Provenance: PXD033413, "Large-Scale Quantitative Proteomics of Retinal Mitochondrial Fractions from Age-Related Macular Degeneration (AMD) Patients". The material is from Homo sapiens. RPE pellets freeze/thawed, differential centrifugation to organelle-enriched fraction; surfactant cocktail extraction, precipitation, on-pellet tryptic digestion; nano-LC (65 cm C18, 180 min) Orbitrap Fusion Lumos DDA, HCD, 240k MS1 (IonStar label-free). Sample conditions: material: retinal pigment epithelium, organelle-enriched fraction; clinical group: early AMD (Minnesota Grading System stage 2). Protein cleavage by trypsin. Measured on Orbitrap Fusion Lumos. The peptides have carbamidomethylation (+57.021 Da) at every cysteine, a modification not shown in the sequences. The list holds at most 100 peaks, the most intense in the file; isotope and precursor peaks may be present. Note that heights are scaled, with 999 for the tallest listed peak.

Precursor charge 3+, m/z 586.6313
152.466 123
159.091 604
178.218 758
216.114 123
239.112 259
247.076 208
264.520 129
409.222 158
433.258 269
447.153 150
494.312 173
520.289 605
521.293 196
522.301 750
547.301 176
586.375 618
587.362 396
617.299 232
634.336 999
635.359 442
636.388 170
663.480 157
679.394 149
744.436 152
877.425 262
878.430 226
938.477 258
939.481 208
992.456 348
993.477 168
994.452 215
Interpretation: THLGLIMDGWNSMIR[+14.0157] 85%
Modifications: methylation on R15
Molecular formula: C77H124N22O21S2
Intensity explained: 58%
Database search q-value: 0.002
Taxon: Homo sapiens
Order not fixed by the main ion series: T1-H2, L3-G4, I6-M7, M13-R15
Peaks accounted for: y5+ = 634.336, b5+ = 522.301, y4+ = 520.289, W immonium = 159.091, y8+ = 992.456, y3+ = 433.258, y7+ = 877.425, b2+ = 239.112, b9+ = 938.477, y5-NH3+ = 617.299, y7+ iso1 = 878.430, internal-MD = 247.076, b9+ iso1 = 939.481, y4+ iso1 = 521.293, b4+ = 409.222